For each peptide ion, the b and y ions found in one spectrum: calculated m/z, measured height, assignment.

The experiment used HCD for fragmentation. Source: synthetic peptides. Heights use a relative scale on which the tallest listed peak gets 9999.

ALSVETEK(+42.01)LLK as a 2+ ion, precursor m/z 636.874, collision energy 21
mz[147.113] = 3300 y1
mz[185.128] = 7099 b2
mz[260.197] = 1700 y2
mz[272.160] = 3501 b3
mz[371.229] = 1400 b4
mz[373.281] = 900 y3
mz[451.763] = 600 y7++
mz[500.271] = 1500 b5
mz[501.298] = 900 y8++
mz[543.386] = 1200 y4
mz[544.814] = 7299 y9++
mz[601.356] = 1200 y10++
mz[672.429] = 1600 y5
mz[730.362] = 300 b7
mz[773.477] = 4799 y6
mz[900.467] = 300 b8
mz[902.519] = 9198 y7
mz[1001.588] = 3200 y8
mz[1013.551] = 800 b9
mz[1088.620] = 9999 y9
mz[1126.635] = 1300 b10

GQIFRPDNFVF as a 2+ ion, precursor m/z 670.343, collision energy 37
mz[166.086] = 3100 y1
mz[186.087] = 4499 b2
mz[265.155] = 1000 y2
mz[299.171] = 900 b3
mz[464.735] = 400 b8++
mz[538.270] = 600 b9++
mz[602.341] = 2199 b5
mz[738.346] = 100 y6
mz[814.421] = 4699 b7
mz[894.447] = 700 y7
mz[928.464] = 9999 b8
mz[1041.515] = 1300 y8
mz[1075.532] = 5000 b9
mz[1154.599] = 1000 y9
mz[1174.600] = 500 b10

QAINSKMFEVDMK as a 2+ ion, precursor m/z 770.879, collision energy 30
mz[147.113] = 3701 y1
mz[200.103] = 3999 b2
mz[278.153] = 9999 y2
mz[313.187] = 2400 b3
mz[393.180] = 3501 y3
mz[427.230] = 400 b4
mz[492.249] = 2400 y4
mz[514.262] = 300 b5
mz[557.767] = 400 y9++
mz[614.789] = 1400 y10++
mz[621.291] = 1700 y5
mz[642.357] = 300 b6
mz[671.331] = 2900 y11++
mz[706.849] = 1300 y12++
mz[768.360] = 2700 y6
mz[773.397] = 300 b7
mz[899.400] = 4299 y7
mz[920.466] = 300 b8
mz[1027.495] = 1999 y8
mz[1049.508] = 300 b9
mz[1114.527] = 2900 y9
mz[1228.570] = 4699 y10
mz[1263.604] = 1400 b11
mz[1341.654] = 1700 y11

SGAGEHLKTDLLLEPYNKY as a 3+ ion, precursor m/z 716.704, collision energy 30
mz[145.061] = 2199 b2
mz[182.081] = 1800 y1
mz[216.098] = 1300 b3
mz[273.119] = 500 b4
mz[310.176] = 3798 y2
mz[342.671] = 3100 y5++
mz[390.704] = 200 b8++
mz[402.162] = 600 b5
mz[407.193] = 800 y6++
mz[424.219] = 2700 y3
mz[441.227] = 300 b9++
mz[463.735] = 100 y7++
mz[498.741] = 3798 b10++
mz[520.277] = 100 y8++
mz[539.221] = 1400 b6
mz[555.283] = 6601 b11++
mz[587.282] = 900 y4
mz[611.825] = 5400 b12++
mz[652.305] = 1999 b7
mz[668.367] = 1700 b13++
mz[684.335] = 9999 y5
mz[732.888] = 1500 b14++
mz[780.400] = 800 b8
mz[781.415] = 800 b15++
mz[813.378] = 1800 y6
mz[862.946] = 300 b16++
mz[873.975] = 300 y14++
mz[919.968] = 100 b17++
mz[926.462] = 2400 y7
mz[967.007] = 200 y16++
mz[996.474] = 1000 b10
mz[1002.525] = 100 y17++
mz[1039.546] = 800 y8
mz[1109.559] = 1400 b11
mz[1152.630] = 200 y9
mz[1222.643] = 1200 b12
mz[1335.727] = 300 b13
mz[1464.769] = 500 b14

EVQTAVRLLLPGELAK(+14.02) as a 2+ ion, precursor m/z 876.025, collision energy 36
mz[161.128] = 5200 y1
mz[229.118] = 600 b2
mz[232.166] = 6000 y2
mz[345.250] = 4299 y3
mz[357.177] = 900 b3
mz[449.261] = 400 b8++
mz[458.225] = 400 b4
mz[474.292] = 500 y4
mz[505.803] = 200 b9++
mz[529.262] = 500 b5
mz[531.314] = 500 y5
mz[562.364] = 300 y10++
mz[611.898] = 100 y11++
mz[628.366] = 9999 y6
mz[647.416] = 600 y12++
mz[697.940] = 600 y13++
mz[741.451] = 2199 y7
mz[761.969] = 1500 y14++
mz[784.431] = 1000 b7
mz[811.504] = 2400 y15++
mz[854.535] = 1300 y8
mz[897.515] = 1000 b8
mz[967.619] = 1300 y9
mz[1010.599] = 3100 b9
mz[1123.683] = 8798 b10
mz[1222.788] = 500 y11
mz[1277.758] = 1300 b12
mz[1293.825] = 600 y12
mz[1394.873] = 800 y13
mz[1406.800] = 5698 b13
mz[1519.884] = 1100 b14
mz[1522.932] = 500 y14
mz[1590.921] = 1800 b15

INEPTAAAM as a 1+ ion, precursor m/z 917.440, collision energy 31
mz[221.095] = 1000 y2
mz[228.134] = 2400 b2
mz[357.177] = 3100 b3
mz[363.170] = 1200 y4
mz[561.270] = 9999 y6
mz[626.314] = 2099 b6
mz[690.313] = 900 y7
mz[697.352] = 3999 b7
mz[768.389] = 1999 b8

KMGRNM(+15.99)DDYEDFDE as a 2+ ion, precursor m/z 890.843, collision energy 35
mz[148.060] = 3876 y1
mz[260.143] = 1000 b2
mz[263.087] = 8125 y2
mz[410.156] = 1876 y3
mz[425.189] = 1250 b7++
mz[473.265] = 1625 b4
mz[482.702] = 6751 b8++
mz[564.234] = 3125 b9++
mz[587.308] = 1375 b5
mz[628.755] = 3876 b10++
mz[686.269] = 9999 b11++
mz[734.344] = 1000 b6
mz[759.803] = 1000 b12++
mz[817.317] = 2500 b13++
mz[849.371] = 2126 b7
mz[964.398] = 4874 b8
mz[1127.461] = 1250 b9
mz[1256.503] = 1125 b10
mz[1371.530] = 1250 b11

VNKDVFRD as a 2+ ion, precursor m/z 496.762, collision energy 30
mz[134.045] = 1000 y1
mz[214.119] = 2400 b2
mz[290.146] = 700 y2
mz[390.206] = 4799 y6++
mz[430.243] = 400 b7++
mz[437.214] = 1899 y3
mz[447.227] = 9999 y7++
mz[457.241] = 800 b4
mz[536.283] = 3899 y4
mz[556.309] = 300 b5
mz[651.310] = 9999 y5
mz[779.405] = 6498 y6
mz[893.448] = 2600 y7